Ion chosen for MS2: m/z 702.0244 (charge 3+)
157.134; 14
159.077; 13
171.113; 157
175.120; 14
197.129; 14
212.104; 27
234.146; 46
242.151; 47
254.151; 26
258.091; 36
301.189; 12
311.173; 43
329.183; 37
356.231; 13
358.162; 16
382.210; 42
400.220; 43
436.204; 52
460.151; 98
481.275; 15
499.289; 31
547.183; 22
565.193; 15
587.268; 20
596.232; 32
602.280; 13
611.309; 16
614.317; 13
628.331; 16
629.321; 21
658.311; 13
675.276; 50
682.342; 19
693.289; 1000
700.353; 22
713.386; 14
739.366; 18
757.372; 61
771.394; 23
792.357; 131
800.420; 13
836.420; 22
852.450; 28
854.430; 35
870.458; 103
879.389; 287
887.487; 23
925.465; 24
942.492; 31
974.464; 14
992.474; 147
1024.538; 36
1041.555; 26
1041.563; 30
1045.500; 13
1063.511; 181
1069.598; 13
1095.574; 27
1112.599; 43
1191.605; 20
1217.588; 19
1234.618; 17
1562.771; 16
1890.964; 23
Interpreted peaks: internal AS = 159.08; b2 = 171.11; internal VP = 197.13; y2 = 234.15; b3 = 242.15; internal PC[+57.0215] = 258.09; a4 = 301.19; b4-H2O = 311.17; b4 = 329.18; internal LK[+43.0058]A = 356.23; internal VEE = 358.16; b5-H2O = 382.21; b5 = 400.22; y4 = 436.20; internal PC[+57.0215]SD = 460.15; b6-H2O = 481.28; b6 = 499.29; internal PC[+57.0215]SDS = 547.18; y5 = 596.23; b7 = 628.33; y6-H2O = 675.28; y6 = 693.29; b8-H2O = 739.37; b8 = 757.37; y7 = 792.36; b9-H2O = 852.45; b9 = 870.46; y8 = 879.39; y9-H2O = 974.46; y9 = 992.47; b10-NH3 = 1024.54; b10 = 1041.56; y10-H2O = 1045.50; y10 = 1063.51; b11-NH3 = 1095.57; b11 = 1112.60; y11-NH3 = 1217.59; y11 = 1234.62
Interpretation: AVASAVEELK[+43.0058]ALSVPC[+57.0215]SDSK
Assignment confidence: 90%
Other possibilities: -
Mods: carbamylation on K10 and carbamidomethylation on C16
Elemental formula: C88H150N24O33S
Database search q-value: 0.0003
Observed mass: 2103.051 Da

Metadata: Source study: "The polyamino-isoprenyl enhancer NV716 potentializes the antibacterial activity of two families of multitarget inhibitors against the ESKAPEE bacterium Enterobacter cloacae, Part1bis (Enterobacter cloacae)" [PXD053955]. Sampled organism(s): Enterobacter cloacae. The sample: strain: ATCC 23355; material: cell lysate; extract: streptavidin enrichment of click-labelled proteins. Protein cleavage by trypsin. The peptides were measured on Q Exactive Plus. Fragment peaks have been charge-reduced to 1+ wherever their charge could be determined.